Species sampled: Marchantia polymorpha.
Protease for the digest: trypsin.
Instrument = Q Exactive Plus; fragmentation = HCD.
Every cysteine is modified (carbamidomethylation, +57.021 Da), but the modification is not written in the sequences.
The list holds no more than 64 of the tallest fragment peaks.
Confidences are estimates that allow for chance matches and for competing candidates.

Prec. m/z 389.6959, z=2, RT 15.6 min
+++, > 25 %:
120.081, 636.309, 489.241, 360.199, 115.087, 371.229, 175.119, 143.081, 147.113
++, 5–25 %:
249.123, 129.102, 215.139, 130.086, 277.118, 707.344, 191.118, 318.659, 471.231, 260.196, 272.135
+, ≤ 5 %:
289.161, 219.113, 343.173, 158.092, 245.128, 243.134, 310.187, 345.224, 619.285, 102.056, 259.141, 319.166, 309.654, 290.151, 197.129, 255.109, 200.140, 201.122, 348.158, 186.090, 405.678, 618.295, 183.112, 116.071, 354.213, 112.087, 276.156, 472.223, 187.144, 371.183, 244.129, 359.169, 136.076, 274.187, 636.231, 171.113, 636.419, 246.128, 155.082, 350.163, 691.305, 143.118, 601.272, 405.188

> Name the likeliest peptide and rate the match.
AAFEANR (99%)

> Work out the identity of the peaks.
| m/z | ion |
|---|---|
| 175.119 | y1+ |
| 289.161 | y2+ |
| 360.199 | y3+ |
| 489.241 | y4+ |
| 636.309 | y5+ |
| 318.659 | y5++ |
| 707.344 | y6+ |
| 143.081 | b2+ |
| 290.151 | b3+ |
| 158.092 | y1-NH3+ |
| 343.173 | y3-NH3+ |
| 471.231 | y4-H2O+ |
| 618.295 | y5-H2O+ |
| 619.285 | y5-NH3+ |
| 309.654 | y5-H2O++ |
| 472.223 | b5-H2O+ |
| 115.087 | a2+ |
| 191.118 | internal AF-CO |
| 219.113 | internal AF |
| 249.123 | internal FE-CO |
| 277.118 | internal FE |
| 348.158 | internal AFE |
| 102.056 | imm(E) |
| 112.087 | imm(R-NH3) |
| 120.081 | imm(F) |

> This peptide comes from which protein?
NADH dehydrogenase [ubiquinone] 1 beta subcomplex subunit 9 (Mp_1g26810, A0AAF6AUN0), residues 47 to 53.

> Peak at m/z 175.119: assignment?
m/z 175.119 represents y1+, namely the last residue (R), charge 1+.